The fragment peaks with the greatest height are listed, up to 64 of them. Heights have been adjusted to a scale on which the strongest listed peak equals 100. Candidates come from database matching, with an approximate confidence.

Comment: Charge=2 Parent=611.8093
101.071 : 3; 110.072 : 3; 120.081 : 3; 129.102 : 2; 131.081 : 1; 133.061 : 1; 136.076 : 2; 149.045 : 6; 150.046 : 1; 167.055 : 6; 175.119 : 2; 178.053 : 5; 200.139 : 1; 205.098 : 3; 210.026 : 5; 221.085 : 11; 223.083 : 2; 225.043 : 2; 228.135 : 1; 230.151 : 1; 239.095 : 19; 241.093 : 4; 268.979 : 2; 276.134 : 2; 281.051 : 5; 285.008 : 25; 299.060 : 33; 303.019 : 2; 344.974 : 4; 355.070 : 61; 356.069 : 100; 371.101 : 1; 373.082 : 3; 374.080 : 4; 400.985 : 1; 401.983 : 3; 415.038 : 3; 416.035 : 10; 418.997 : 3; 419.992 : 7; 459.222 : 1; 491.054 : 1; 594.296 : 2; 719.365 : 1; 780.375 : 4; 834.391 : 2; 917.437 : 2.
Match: FGALDALSDSAR
Conf.: fairly confident
Formula: C52H83N15O19
Theoretical neutral mass: 1221.5990 Da
Precursor mass error: +4.2 ppm
Explained intensity: 3%
Bond coverage: 5 of 11
Order not fixed by the main ion series: F1-G2, A6-A11
Fragment matches: 205.098 = b2, 120.081 = imm. F, 834.391 = y8, 276.134 = b3, 175.119 = y1, 719.365 = y7

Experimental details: Digested with trypsin. Source instrument: Orbitrap Fusion. Fragment peaks have been charge-reduced to 1+ wherever their charge could be determined.